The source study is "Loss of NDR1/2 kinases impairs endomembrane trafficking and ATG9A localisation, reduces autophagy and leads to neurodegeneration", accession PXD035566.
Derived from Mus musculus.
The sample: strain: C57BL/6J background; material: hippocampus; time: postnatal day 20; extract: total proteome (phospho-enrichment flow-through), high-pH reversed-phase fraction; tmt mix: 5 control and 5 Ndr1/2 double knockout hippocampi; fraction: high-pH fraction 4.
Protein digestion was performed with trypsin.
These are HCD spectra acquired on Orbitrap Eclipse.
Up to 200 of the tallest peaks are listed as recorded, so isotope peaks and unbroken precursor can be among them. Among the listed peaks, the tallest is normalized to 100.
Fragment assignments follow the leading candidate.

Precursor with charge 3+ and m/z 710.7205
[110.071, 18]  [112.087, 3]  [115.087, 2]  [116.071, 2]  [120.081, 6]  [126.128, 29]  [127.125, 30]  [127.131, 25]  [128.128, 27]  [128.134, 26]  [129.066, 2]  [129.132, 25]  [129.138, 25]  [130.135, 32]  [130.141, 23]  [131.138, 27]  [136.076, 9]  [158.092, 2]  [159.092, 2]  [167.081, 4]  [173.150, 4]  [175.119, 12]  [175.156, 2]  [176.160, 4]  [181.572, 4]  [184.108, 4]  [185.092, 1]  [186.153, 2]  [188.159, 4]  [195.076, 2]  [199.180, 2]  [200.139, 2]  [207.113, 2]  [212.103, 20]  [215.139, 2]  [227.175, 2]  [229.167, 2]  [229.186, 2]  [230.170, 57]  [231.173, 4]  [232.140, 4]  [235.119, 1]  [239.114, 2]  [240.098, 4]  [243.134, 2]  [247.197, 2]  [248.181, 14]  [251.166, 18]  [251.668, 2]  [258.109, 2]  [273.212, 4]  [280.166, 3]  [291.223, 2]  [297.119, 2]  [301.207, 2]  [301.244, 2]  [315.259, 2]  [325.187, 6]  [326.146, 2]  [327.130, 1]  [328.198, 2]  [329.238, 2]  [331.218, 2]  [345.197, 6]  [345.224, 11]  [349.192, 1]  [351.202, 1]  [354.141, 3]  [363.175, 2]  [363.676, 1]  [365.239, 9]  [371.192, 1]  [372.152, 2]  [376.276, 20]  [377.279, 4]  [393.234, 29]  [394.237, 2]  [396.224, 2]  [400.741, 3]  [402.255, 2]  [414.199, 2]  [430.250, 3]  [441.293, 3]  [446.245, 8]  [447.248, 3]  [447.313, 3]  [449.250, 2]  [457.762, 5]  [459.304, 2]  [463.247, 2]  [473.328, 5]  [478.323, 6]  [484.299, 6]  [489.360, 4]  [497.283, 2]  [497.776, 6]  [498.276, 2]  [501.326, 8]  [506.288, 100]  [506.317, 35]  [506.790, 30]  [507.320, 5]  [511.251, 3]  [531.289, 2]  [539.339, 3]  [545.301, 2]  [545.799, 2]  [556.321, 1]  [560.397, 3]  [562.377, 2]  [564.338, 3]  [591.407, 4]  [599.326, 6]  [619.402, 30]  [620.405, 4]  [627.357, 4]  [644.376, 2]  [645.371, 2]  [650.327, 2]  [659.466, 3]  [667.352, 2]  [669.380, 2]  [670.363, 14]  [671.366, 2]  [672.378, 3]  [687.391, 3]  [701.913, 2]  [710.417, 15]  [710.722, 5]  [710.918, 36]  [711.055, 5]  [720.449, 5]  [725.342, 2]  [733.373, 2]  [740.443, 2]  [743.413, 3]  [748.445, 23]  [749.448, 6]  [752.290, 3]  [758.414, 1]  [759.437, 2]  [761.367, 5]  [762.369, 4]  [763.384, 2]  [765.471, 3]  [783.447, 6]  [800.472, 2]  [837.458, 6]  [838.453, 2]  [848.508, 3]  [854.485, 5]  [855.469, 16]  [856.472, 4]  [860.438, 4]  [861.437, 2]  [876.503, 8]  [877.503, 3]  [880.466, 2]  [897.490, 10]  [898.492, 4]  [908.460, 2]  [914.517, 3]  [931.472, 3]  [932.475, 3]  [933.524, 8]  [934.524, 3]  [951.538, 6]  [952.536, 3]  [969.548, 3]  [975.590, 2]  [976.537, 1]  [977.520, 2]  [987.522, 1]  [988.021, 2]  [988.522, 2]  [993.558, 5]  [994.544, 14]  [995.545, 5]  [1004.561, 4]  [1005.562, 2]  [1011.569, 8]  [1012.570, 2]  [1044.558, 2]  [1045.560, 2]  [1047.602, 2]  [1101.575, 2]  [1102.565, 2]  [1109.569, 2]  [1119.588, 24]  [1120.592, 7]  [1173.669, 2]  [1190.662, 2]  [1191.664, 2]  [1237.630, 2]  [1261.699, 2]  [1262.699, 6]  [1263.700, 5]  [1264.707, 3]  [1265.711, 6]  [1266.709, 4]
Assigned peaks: 175.119 is y1+ | 232.140 is y2+ | 345.224 is y3+ | 501.326 is y4+ | 251.166 is y4++ | 687.391 is y6+ | 800.472 is y7+ | 400.741 is y7++ | 914.517 is y8+ | 457.762 is y8++ | 1011.569 is y9+ | 506.288 is y9++ | 599.326 is y11++ | 393.234 is b1+ | 506.317 is b2+ | 619.402 is b3+ | 748.445 is b4+ | 876.503 is b5+ | 933.524 is b6+ | 1004.561 is b7+ | 1119.588 is b8+ | 158.092 is y1-NH3+ | 328.198 is y3-NH3+ | 484.299 is y4-NH3+ | 669.380 is y6-H2O+ | 670.363 is y6-NH3+ | 783.447 is y7-NH3+ | 897.490 is y8-NH3+ | 449.250 is y8-NH3++ | 993.558 is y9-H2O+ | 994.544 is y9-NH3+ | 497.283 is y9-H2O++ | 497.776 is y9-NH3++ | 1109.569 is y10-NH3+ | 1237.630 is y12-NH3+ | 1101.575 is b8-H2O+ | 1102.565 is b8-NH3+ | 365.239 is a1+ | 478.323 is a2+ | 591.407 is a3+ | 720.449 is a4+ | 848.508 is a5+ | 710.722 is precursor+++ | 129.066 is internal-GA | 184.108 is internal-PN-CO | 199.180 is internal-LL-CO | 212.103 is internal-PN | 215.139 is internal-LE-CO | 227.175 is internal-LL | 240.098 is internal-EQ-H2O | 243.134 is internal-LE | 258.109 is internal-EQ | 325.187 is internal-PNI | 327.130 is internal-DPN | 371.192 is internal-LEQ | 372.152 is internal-QGAD | 396.224 is internal-PNIA | 414.199 is internal-NIAD | 511.251 is internal-PNIAD | 667.352 is internal-PNIADR | 112.087 is imm R-NH3 | 136.076 is imm Y | 230.170 is cleaved tag | 126.128 is reporter ion | 127.125 is reporter ion | 127.131 is reporter ion | 128.128 is reporter ion | 128.134 is reporter ion | 129.132 is reporter ion | 129.138 is reporter ion | 130.135 is reporter ion | 130.141 is reporter ion | 131.138 is reporter ion | 231.173 is cleaved tag isotope | 251.668 is y4++ isotope | 394.237 is b1+ isotope | 498.276 is y9-NH3++ isotope | 506.790 is y9++ isotope | 507.320 is b2+ isotope | 620.405 is b3+ isotope | 671.366 is y6-NH3+ isotope | 711.055 is precursor+++ isotope | 749.448 is b4+ isotope | 877.503 is b5+ isotope | 898.492 is y8-NH3+ isotope | 934.524 is b6+ isotope | 995.545 is y9-NH3+ isotope | 1005.562 is b7+ isotope | 1012.570 is y9+ isotope | 1120.592 is b8+ isotope
Candidate peptides:
#1 (tmt)-YLLEQGADPNIADRLGR 0.99
Mods: a TMT 6/10/11-plex tag on the N-terminus
Molecular formula: C90[13C]4H153N26[15N]O29
Monoisotopic mass: 2129.1432 Da
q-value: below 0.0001
From protein: Ankyrin repeat domain 34A (Ankrd34a, B2RW11)
Organism: Mus musculus
Precursor neutral mass: 2129.140 Da
Order not fixed by the main ion series: A12-D13